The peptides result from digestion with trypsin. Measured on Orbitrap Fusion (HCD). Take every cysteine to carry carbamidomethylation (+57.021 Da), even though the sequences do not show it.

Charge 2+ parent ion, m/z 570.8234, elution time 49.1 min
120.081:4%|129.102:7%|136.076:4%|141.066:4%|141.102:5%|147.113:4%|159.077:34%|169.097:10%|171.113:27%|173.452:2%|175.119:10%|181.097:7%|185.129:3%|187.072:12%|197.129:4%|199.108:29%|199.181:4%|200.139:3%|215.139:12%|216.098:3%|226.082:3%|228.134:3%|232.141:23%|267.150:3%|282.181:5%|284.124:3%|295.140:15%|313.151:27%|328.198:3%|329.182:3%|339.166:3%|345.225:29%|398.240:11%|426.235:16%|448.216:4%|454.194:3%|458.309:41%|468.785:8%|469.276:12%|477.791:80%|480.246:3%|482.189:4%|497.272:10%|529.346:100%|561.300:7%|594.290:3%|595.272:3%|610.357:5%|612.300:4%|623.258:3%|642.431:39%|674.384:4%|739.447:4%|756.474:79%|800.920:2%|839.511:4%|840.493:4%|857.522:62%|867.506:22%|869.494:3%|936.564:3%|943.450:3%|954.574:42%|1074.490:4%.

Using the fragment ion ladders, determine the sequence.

The precursor ion (m/z 570.8234, charge 2+) has a neutral mass of 1139.632 Da.

Start at 19.018 (water plus a proton) and follow the y series from the C-terminus:
y1 175.119: +156.101 = R
y2 232.141: +57.022 = G
y3 345.225: +113.084 = L/I
y4 458.309: +113.084 = L/I
y5 529.346: +71.037 = A
y6 642.431: +113.085 = L/I
y7 756.474: +114.043 = N
y8 857.522: +101.048 = T
y9 954.574: +97.052 = P
Beyond the last y ion, up to the whole peptide (MH+): 186.07 = tentatively W, or A + D, or E + G, order unknown

b ladder, read from the N-terminal end, beginning with a proton (1.007):
b? 187.072: +186.065 = tentatively W, or A + D, or E + G, order unknown
b? 284.124: +97.052 = P
b? 612.300: +328.176 = unidentified residues

Reading, N- to C-terminus: <186.065>PTNLALLGR (unresolved stretches are given as masses). Each L may be isoleucine.

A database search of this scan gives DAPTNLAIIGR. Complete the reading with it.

- DA: calculated 186.064, observed 186.065
Its calculated mass is 1139.630 Da, and the precursor gives 1139.632.

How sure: firm, 99%
Assigned peaks:
175.12,y1+
232.14,y2+
345.23,y3+
458.31,y4+
529.35,y5+
642.43,y6+
756.47,y7+
857.52,y8+
954.57,y9+
477.79,y9++
187.07,b2+
284.12,b3+
612.30,b6+
328.20,y3-NH3+
739.45,y7-NH3+
839.51,y8-H2O+
840.49,y8-NH3+
936.56,y9-H2O+
468.79,y9-H2O++
469.28,y9-NH3++
482.19,b5-NH3+
594.29,b6-H2O+
595.27,b6-NH3+
159.08,a2+
141.10,int AP-CO
169.10,int AP
171.11,int IG
181.10,int PT-H2O
185.13,int LA
199.11,int PT
200.14,int NL-CO
216.10,int TN
228.13,int NL
295.14,int PTN-H2O
313.15,int PTN
329.18,int TNL
426.24,int PTNL
497.27,int PTNLA
610.36,int PTNLAI